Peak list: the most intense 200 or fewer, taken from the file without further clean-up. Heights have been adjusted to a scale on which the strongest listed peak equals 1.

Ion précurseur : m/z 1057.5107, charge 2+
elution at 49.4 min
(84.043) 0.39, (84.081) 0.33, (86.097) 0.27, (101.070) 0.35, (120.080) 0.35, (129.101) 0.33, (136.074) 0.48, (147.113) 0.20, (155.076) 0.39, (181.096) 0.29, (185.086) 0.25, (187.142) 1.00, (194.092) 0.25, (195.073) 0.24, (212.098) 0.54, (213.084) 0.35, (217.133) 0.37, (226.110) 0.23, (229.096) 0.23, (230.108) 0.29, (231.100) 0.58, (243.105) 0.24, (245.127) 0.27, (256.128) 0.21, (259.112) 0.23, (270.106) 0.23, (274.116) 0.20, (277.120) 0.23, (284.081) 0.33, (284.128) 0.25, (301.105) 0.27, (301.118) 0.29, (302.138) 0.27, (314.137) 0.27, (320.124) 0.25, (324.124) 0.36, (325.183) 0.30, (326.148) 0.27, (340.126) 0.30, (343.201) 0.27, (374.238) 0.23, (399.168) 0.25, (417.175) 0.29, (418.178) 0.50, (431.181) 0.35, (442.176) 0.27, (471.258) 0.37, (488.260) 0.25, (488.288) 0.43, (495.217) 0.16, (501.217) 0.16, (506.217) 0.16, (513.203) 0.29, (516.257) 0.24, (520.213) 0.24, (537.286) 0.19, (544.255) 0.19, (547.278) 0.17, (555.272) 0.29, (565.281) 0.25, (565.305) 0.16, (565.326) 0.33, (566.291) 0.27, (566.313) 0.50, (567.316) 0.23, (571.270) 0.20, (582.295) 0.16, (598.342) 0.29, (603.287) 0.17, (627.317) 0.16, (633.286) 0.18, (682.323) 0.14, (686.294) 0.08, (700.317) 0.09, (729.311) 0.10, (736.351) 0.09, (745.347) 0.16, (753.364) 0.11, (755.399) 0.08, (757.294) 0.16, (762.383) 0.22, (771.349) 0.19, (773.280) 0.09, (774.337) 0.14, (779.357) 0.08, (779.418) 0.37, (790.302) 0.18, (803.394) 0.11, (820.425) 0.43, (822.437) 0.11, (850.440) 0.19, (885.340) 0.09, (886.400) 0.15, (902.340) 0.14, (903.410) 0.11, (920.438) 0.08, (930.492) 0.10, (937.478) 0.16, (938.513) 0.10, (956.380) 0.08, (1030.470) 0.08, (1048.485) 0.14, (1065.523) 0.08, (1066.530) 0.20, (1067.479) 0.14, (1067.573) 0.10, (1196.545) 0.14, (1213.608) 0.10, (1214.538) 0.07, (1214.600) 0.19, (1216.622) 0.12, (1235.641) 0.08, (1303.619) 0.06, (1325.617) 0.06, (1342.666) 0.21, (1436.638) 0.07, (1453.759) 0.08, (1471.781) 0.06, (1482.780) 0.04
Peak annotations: 147.113 [y_1+ +K], 374.238 [y_3+ +NL], 488.288 [y_4+ +N], 779.418 [y_6+ +YQ], 850.440 [y_7+ +A], 937.478 [y_8+ +S], 1066.530 [y_9+ +E], 1213.608 [y_10+ +F], 886.400 [y_15++], 343.201 [b_3+ +TLQ], 1048.485 [b_9+], 471.258 [y_4-NH3+], 762.383 [y_6-NH3+], 920.438 [y_8-NH3+], 1196.545 [y_10-NH3+], 1325.617 [y_11-NH3+], 325.183 [b_3-H2O+], 555.272 [b_5-H2O+], 1030.470 [b_9-H2O+], 187.142 [a_2+], 302.138 [int. TEA], 84.081 [immonium K-NH3], 86.097 [immonium L/I], 101.070 [immonium Q], 120.080 [immonium F], 136.074 [immonium Y]
Peptide call: TLQTEAQEFESAYQNNLK, 99%
PTMs: none
Chemical formula: C91H140N24O34
Calculated mass: 2112.9964 Da
Mass error: +5.0 ppm
Share of listed intensity explained: 26%
Bonds covered: 9 of 17
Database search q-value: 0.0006
Measured neutral mass: 2113.007 Da

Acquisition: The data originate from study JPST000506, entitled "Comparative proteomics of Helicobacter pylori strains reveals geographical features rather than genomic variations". The protease used was trypsin.